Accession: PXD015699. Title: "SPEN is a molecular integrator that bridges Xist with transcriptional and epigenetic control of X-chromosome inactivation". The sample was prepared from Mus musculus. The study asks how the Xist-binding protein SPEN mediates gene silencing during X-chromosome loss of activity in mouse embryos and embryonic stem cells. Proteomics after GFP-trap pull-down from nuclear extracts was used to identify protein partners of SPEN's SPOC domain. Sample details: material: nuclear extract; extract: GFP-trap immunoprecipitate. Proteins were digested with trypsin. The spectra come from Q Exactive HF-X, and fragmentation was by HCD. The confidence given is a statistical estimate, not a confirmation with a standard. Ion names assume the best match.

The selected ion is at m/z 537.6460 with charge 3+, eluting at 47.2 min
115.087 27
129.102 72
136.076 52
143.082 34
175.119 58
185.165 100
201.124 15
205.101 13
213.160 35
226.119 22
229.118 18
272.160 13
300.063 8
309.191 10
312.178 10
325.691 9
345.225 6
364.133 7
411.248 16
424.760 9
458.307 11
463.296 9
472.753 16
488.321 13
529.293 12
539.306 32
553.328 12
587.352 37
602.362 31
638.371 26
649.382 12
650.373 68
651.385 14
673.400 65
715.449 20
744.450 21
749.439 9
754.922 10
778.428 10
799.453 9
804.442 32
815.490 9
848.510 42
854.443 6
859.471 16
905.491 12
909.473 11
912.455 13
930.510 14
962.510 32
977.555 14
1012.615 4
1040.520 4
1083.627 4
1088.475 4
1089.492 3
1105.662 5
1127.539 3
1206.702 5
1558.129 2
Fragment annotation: 175.119 [y1]; 345.225 [y3]; 458.307 [y4]; 587.352 [y5]; 715.449 [y6]; 463.296 [y8²⁺]; 1012.615 [y9]; 649.382 [y12²⁺]
Sequence: ANKDVASPLKELGLR 90%
Mass error: +0.6 ppm
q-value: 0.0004
From protein: Nucleoporin NUP188 (Nup188, Q6ZQH8)
Residues: 63-77
Protein's organism: Mus musculus
Order not fixed by the main ion series: A1-K3, D4-A6, P8-L9, G13-L14
Further peaks fit a co-eluting peptide: LVLDENEETKEPLVQVHR/4 at m/z 537.79, with 213.160 [b2]; 312.178 [y2]; 411.248 [y3]; 539.306 [y4]; 638.371 [y5]; 848.510 [y7]; 977.555 [y8]; 1206.702 [y10]